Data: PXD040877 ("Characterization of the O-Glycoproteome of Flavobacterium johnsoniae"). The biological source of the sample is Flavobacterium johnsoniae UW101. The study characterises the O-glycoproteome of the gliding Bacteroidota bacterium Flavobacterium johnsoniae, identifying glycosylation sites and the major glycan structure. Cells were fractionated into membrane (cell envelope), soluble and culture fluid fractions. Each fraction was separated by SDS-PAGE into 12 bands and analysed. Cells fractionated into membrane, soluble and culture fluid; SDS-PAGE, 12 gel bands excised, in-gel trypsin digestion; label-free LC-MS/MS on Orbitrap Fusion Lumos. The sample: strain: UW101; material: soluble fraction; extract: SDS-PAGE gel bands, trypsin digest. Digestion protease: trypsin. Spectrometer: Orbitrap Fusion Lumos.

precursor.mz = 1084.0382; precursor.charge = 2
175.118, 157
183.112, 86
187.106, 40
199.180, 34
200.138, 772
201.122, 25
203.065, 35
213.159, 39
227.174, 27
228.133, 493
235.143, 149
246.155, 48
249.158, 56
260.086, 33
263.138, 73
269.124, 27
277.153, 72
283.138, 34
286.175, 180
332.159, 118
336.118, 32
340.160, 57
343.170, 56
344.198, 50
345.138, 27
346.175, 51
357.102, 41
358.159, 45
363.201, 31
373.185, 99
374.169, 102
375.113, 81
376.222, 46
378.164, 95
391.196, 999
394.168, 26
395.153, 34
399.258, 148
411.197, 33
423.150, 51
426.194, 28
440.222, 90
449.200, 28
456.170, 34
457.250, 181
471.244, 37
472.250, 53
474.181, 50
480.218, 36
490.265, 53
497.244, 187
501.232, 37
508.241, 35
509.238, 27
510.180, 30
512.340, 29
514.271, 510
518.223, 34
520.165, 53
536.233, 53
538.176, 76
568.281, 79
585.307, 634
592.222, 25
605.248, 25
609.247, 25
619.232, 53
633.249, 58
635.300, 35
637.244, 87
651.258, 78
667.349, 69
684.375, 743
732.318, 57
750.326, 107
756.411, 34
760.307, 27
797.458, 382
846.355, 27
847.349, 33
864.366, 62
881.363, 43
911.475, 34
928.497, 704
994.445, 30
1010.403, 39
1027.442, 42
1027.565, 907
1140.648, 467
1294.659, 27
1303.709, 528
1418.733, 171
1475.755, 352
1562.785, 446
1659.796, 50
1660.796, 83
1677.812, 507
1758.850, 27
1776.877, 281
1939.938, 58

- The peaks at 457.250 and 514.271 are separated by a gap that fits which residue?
  Observed 57.021, residue mass 57.021, matched to glycine (G).

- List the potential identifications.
  NLYVDSGDYIVMIVAGPNAR
Reliability: 99%

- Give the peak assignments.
  y1+ at 175.12, a2+ at 200.14, internal DS at 203.07, internal IV at 213.16, b2+ at 228.13, internal YV-CO at 235.14, y2+ at 246.16, internal LY-CO at 249.16, internal DSG at 260.09, internal YV at 263.14, internal GPN at 269.12, internal LY at 277.15, internal PNA at 283.14, internal GDY at 336.12, internal AGPN at 340.16, y3-NH3+ at 343.17, internal IVM at 344.20, a3+ at 363.20, b3-H2O+ at 373.19, b3-NH3+ at 374.17, internal DSGD at 375.11, internal LYV at 376.22, internal YVD at 378.16, b3+ at 391.20, internal SGDY at 423.15, y4-NH3+ at 440.22, internal GDYI at 449.20, y4+ at 457.25, b4-H2O+ at 472.25, b4+ at 490.27, y5-NH3+ at 497.24, y5+ at 514.27, y6-NH3+ at 568.28, y6+ at 585.31, y7-NH3+ at 667.35, y7+ at 684.38, b7-NH3+ at 732.32, y8+ at 797.46, b8-H2O+ at 846.36, b8-NH3+ at 847.35, b8+ at 864.37, y9-NH3+ at 911.48, y9+ at 928.50, b9-NH3+ at 1010.40, y10+ at 1027.57, y11+ at 1140.65, y12+ at 1303.71, y13+ at 1418.73, y14+ at 1475.76, y15+ at 1562.79, y16-H2O+ at 1659.80, y16-NH3+ at 1660.80, y16+ at 1677.81, y17+ at 1776.88, y18+ at 1939.94

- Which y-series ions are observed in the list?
  y1, y2, y4, y5, y6, y7, y8, y9, y10, y11, y12, y13, y14, y15, y16, y17 and y18.

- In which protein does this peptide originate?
  3-hydroxyanthranilate 3,4-dioxygenase (nbaC, A5FKM0), residues 28 to 47.

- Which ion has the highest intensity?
  The signal at m/z 391.196 corresponds to b3+, namely the first 3 residues (NLY), charge 1+.